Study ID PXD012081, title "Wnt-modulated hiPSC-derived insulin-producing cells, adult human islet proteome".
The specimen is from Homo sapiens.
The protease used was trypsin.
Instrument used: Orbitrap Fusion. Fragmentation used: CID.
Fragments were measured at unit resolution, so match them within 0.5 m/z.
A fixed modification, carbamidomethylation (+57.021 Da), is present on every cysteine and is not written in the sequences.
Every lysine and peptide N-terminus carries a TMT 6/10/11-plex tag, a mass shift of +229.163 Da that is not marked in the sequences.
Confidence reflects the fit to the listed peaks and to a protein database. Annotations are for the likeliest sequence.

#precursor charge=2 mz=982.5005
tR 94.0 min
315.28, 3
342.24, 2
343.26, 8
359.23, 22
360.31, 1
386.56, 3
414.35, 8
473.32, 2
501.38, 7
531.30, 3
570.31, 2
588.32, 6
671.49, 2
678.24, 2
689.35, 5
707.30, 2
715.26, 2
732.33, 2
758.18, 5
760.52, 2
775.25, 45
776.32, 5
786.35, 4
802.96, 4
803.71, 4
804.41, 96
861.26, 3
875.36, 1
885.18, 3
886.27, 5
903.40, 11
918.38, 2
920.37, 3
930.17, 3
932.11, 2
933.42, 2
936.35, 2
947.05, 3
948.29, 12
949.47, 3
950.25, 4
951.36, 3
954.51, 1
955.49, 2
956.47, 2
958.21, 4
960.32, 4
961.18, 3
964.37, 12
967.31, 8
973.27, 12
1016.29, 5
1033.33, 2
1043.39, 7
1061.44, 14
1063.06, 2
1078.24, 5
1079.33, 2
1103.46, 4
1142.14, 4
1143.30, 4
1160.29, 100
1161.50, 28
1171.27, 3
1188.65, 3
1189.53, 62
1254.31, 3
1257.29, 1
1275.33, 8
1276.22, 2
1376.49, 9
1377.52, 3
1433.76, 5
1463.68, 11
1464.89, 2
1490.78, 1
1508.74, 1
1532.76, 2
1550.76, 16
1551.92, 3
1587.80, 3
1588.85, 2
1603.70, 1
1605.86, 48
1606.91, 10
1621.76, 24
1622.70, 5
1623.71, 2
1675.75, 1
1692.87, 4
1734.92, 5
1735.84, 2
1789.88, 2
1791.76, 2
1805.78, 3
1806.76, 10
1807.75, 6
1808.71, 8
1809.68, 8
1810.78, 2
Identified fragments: 315.28: a1, 343.26: b1, 359.23: y3, 360.31: y3 M+1, 414.35: b2, 501.38: b3, 531.30: y5, 570.31: b4-H2O, 588.32: b4, 671.49: b5-H2O, 689.35: b5, 775.25: y7, 786.35: b6-H2O, 804.41: b6, 861.26: b7, 903.40: y8, 948.29: b8, 949.47: b8 M+1, 973.27: parent-H2O 2+, 1061.44: b9, 1103.46: y10, 1160.29: y11, 1189.53: b10, 1275.33: y12, 1276.22: y12 M+1, 1376.49: y13, 1377.52: y13 M+1, 1433.76: b12, 1463.68: y14, 1490.78: b13, 1550.76: y15, 1551.92: y15 M+1, 1587.80: b14-H2O, 1605.86: b14, 1606.91: b14 M+1, 1621.76: y16, 1622.70: y16 M+1, 1692.87: b15, 1789.88: b16
Ranking:
#1 LASSTDGSLQPFGDSPR, probability 99%
Precursor error: +0.7 ppm; Matched intensity: 72%; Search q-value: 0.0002; Protein's organism: Homo sapiens; Neutral mass: 1962.986 Da